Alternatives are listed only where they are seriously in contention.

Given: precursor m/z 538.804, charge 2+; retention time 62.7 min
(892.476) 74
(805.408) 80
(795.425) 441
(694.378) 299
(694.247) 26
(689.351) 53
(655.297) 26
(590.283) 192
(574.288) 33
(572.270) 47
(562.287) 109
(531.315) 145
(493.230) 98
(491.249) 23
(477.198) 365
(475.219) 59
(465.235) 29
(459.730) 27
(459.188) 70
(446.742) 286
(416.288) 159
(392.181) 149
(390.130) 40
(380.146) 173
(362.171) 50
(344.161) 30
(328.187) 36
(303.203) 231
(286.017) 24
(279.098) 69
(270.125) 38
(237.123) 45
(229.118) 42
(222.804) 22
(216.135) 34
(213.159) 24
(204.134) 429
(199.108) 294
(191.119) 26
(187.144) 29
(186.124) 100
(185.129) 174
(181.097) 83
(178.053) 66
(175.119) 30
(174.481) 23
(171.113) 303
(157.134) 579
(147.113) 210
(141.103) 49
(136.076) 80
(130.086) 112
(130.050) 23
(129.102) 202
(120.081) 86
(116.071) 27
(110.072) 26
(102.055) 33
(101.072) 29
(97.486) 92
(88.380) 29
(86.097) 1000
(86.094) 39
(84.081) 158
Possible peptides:
1. LAPTYDLVGK [99%]
Modifications: none
Calculated monoisotopic mass: 1075.5914 Da
Matched intensity: 84%
Bonds covered: 8 of 9
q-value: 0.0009
Peak annotations:
m/z 86.097: Imm-L/I
m/z 157.134: a2
m/z 795.425: y7
m/z 204.134: y2
m/z 477.198: internal-PTYD
m/z 171.113: internal-PT-CO
m/z 694.378: y6
m/z 199.108: internal-PT
m/z 446.742: y8++
m/z 303.203: y3
m/z 147.113: y1
m/z 129.102: y1-H2O
m/z 590.283: internal-PTYDL
m/z 185.129: b2
m/z 380.146: internal-TYD
m/z 416.288: y4
m/z 84.081: Imm-K-NH3
m/z 392.181: internal-YDL
m/z 531.315: y5
m/z 130.086: y1-NH3
m/z 186.124: y2-H2O
m/z 493.230: internal-TYDL
m/z 181.097: internal-PT-H2O
m/z 136.076: Imm-Y
m/z 892.476: y8
m/z 279.098: internal-YD
m/z 689.351: internal-PTYDLV
m/z 362.171: internal-PTY
m/z 229.118: internal-DL
m/z 328.187: internal-DLV
m/z 344.161: internal-PTY-H2O
m/z 213.159: internal-LV
m/z 491.249: internal-YDLV

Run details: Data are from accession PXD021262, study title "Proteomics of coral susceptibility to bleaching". Protease for the digest: trypsin. The fragmentation method was HCD, and the measurements were made on Q Exactive.